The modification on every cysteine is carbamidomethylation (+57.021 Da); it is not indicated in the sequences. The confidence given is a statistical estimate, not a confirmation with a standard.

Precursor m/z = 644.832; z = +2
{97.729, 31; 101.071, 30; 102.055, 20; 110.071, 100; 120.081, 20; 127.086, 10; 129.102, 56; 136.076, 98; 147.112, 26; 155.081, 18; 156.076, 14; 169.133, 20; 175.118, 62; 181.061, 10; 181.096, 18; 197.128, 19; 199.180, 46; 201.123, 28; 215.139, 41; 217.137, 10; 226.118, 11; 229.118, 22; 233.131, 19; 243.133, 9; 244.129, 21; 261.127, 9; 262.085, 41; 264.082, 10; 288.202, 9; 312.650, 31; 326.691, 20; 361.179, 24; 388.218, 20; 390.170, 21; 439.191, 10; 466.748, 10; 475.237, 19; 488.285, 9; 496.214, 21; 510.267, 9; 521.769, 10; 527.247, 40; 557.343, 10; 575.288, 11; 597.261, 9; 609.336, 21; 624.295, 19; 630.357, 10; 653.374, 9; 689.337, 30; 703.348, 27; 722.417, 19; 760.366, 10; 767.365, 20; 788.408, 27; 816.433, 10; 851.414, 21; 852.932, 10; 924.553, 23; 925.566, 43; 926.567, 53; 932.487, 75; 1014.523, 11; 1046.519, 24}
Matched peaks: 175.118 (y1+), 475.237 (y3+), 703.348 (y5+), 816.433 (y6+), 1046.519 (y8+), 243.133 (b2+), 102.055 (a1+), 215.139 (a2+), 110.071 (immonium H), 136.076 (immonium Y)
Rank 1: ELTELDIYHR (0.95)
Modifications: none
Molecular formula: C57H89N15O19
Calculated monoisotopic mass: 1287.6459 Da
Backbone bonds with an ion: 5 of 9
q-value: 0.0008
Protein match: Autophagy-related protein 9A (Atg9a, Q68FE2)
Protein positions: 202-211
Protein's organism: Mus musculus
Measured neutral mass: 1287.649 Da

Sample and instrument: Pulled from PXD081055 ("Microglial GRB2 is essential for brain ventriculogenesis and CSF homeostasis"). The origin of the sample is Mus musculus. Whole brain lysed in RIPA, reduced, alkylated, chloroform/methanol precipitated, LysC/trypsin digested, C18 desalted; nanoLC (nanoACQUITY C18, 180 min gradient) on Q Exactive Plus, data-dependent top-20 HCD, label-free quantification. The digesting enzyme was trypsin. Instrument used: Q Exactive Plus. Fragmentation used: HCD.